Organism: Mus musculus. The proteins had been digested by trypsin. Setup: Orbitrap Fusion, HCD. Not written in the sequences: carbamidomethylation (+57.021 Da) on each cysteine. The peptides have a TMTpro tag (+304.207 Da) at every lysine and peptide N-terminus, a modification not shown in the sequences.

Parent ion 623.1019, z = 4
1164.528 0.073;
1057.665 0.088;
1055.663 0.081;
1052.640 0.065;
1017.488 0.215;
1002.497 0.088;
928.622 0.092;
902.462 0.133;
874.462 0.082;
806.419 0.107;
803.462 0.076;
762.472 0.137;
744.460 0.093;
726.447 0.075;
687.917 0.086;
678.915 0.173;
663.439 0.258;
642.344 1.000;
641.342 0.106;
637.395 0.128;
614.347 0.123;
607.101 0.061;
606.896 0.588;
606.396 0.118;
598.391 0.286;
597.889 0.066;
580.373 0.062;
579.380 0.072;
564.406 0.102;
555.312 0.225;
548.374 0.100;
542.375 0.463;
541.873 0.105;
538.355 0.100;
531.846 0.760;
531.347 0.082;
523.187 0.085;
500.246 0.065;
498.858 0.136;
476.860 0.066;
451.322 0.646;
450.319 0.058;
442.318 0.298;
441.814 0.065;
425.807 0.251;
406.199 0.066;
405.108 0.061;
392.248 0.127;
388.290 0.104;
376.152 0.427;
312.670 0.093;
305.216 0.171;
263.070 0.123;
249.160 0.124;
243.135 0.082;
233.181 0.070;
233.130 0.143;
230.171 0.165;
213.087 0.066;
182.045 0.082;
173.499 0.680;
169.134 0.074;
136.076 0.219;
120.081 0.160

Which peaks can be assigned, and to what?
{"y1+": 451.32, "y2++": 442.32, "y3++": 498.86, "y4++": 542.38, "y5++": 606.90, "y6++": 663.44, "b1+": 392.25, "b2+": 555.31, "b3+": 642.34, "b5+": 902.46, "b6+": 1017.49, "b7+": 1164.53, "y5-H2O++": 597.89, "a3+": 614.35, "a5+": 874.46, "precursor-CH4SO++++": 607.10, "int(LE)": 243.14, "int(DM(+15.99))": 263.07, "int(PYD)": 376.15, "int(PYDM(+15.99))": 523.19, "int(ESIK)": 762.47, "Imm-Y": 136.08, "cleaved tag": 305.22}

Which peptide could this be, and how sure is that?
  SYSPYDM(+15.99)LESIKK: 99%

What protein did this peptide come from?
Annexin A2 (Anxa2, P07356), residues 234 to 246.

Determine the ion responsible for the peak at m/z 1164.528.
You are looking at b7+ at m/z 1164.528, which corresponds to the first 7 residues (SYSPYDM), charge 1+.

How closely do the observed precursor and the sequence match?
Computed m/z 623.0999, giving +3.2 ppm error.

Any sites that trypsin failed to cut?
n = 1; after K12.